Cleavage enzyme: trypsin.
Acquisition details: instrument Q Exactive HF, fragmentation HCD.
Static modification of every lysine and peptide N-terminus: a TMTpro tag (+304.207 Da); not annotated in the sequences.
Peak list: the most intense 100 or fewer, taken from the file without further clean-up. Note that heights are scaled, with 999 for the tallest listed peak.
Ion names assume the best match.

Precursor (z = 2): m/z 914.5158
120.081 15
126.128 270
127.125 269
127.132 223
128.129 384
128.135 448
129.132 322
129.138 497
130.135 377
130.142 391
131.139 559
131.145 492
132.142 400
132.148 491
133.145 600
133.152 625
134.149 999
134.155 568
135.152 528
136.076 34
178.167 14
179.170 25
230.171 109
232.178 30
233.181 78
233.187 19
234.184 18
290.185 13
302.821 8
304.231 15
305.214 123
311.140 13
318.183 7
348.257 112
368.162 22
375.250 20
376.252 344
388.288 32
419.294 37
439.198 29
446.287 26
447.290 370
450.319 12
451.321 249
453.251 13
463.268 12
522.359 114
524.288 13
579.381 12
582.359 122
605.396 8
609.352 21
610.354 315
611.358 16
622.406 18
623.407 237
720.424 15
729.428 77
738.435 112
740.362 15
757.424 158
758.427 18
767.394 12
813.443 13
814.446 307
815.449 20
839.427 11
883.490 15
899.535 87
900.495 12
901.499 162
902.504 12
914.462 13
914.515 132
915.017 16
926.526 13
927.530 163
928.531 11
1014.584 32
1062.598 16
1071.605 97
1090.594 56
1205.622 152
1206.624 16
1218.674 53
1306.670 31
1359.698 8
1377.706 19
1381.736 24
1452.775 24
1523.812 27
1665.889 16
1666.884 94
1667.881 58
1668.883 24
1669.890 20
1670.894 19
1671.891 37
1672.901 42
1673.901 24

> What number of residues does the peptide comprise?
11 residues in total.

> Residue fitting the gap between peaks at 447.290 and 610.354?
The peaks are 163.064 apart, matching tyrosine (Y) with residue mass 163.063.

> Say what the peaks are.
134.149 [reporter] | 133.152 [reporter] | 133.145 [reporter] | 134.155 [reporter] | 131.139 [reporter] | 135.152 [reporter] | 129.138 [reporter] | 131.145 [reporter] | 132.148 [reporter] | 128.135 [reporter] | 132.142 [reporter] | 130.142 [reporter] | 128.129 [reporter] | 130.135 [reporter] | 447.290 [b2] | 376.252 [b1] | 129.132 [reporter] | 610.354 [b3] | 814.446 [b5] | 126.128 [reporter] | 127.125 [reporter] | 451.321 [y1] | 623.407 [y3] | 127.132 [reporter] | 927.530 [b6] | 901.499 [y5] | 757.424 [b4] | 1205.622 [b8] | 914.515 [precursor^2+] | 305.214 [tag ion] | 582.359 [a3] | 522.359 [y2] | 348.257 [a1] | 738.435 [y4] | 1071.605 [y7] | 899.535 [a6] | 729.428 [a4] | 1090.594 [b7] | 1218.674 [y8] | 419.294 [a2] | 136.076 [immonium Y] | 1014.584 [y6] | 1306.670 [b9] | 439.198 [internal AYFG] | 1452.775 [y10] | 1381.736 [y9] | 368.162 [internal YFG] | 815.449 [b5 iso1] | 1377.706 [b10] | 758.427 [b4 iso1] | 915.017 [precursor^2+ iso1] | 1206.624 [b8 iso1] | 611.358 [b3 iso1] | 1062.598 [a7] | 883.490 [y5-18] | 120.081 [immonium F] | 720.424 [y4-18] | 311.140 [internal YF] | 902.504 [y5 iso1] | 928.531 [b6 iso1] | 605.396 [y3-18] | 1359.698 [b10-18] | 318.183 [internal FGI]

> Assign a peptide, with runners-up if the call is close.
AAYFGIYDTAK (confident, 99%)

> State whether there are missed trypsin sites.
Count: 0.